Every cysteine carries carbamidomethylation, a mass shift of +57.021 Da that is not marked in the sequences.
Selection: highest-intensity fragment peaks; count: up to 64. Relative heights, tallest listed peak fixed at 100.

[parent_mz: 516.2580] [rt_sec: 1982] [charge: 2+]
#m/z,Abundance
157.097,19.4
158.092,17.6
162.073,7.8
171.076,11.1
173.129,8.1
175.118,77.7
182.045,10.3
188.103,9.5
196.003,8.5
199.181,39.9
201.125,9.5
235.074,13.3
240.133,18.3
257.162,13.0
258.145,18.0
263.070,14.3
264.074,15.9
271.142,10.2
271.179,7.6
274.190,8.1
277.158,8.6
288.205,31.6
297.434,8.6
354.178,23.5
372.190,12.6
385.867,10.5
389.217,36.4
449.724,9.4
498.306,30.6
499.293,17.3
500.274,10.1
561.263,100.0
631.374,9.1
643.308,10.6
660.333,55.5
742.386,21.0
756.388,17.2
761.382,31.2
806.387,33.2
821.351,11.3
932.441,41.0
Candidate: VGNTVGDVDR
Estimated confidence: 99%
Modified residues: none
Formula: C41H70N14O17
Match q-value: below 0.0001
From protein: Xaa-pro dipeptidase (pepQ, O67493)
Protein's organism: Aquifex aeolicus
Order not fixed by the main ion series: G6-D7
Peak assignments: 157.097 b2+; 158.092 y1-NH3+; 173.129 internal TV-CO; 175.118 y1+; 201.125 internal TV; 240.133 internal TVG-H2O; 258.145 internal TVG; 271.142 b3+; 354.178 b4-H2O+; 372.190 b4+; 389.217 y3+; 561.263 y5+; 643.308 b7+; 660.333 y6+; 742.386 b8+; 761.382 y7+; 932.441 y9+

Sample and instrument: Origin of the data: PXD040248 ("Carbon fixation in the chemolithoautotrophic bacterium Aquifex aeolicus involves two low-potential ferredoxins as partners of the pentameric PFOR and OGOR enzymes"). Sample species: Aquifex aeolicus. The sample: strain: VF5; material: cells; medium: SME mineral medium with thiosulfate under H2/CO2; time: late exponential phase; extract: total protein extract (5% SDS), S-Trap digestion. The digest was prepared with trypsin. Fragment spectra were generated by HCD and measured on Q Exactive.